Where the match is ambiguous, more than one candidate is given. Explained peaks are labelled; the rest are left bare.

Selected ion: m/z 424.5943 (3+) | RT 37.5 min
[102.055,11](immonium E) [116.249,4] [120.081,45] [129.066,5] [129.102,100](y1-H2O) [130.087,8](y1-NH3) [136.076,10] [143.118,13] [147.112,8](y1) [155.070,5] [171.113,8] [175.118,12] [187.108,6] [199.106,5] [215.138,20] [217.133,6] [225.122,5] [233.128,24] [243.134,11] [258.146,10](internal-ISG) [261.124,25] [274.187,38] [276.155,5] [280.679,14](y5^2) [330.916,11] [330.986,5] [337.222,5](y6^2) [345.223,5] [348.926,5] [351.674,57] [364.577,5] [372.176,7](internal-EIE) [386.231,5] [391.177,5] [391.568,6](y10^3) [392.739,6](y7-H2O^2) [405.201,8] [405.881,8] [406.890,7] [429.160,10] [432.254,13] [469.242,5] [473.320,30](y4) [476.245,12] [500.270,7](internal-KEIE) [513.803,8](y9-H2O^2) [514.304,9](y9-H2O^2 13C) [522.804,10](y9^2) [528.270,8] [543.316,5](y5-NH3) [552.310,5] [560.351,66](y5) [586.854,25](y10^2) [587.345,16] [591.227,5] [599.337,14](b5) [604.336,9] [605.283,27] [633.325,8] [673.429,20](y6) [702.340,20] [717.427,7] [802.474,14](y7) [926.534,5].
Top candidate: VKEIEISGIRK, 99%
Mods: none | Chemical formula: C56H102N16O17 | Theoretical neutral mass: 1270.7609 Da | Error: +0.1 ppm | Bonds covered: 7 of 10 | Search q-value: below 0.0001 | Order not shown by the fragments: E3-I4, G8-R10

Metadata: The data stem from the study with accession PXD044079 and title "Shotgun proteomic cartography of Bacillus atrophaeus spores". Organism: Bacillus atrophaeus ATCC 9372. For digestion, trypsin was used. Note that the instrument was Q Exactive HF.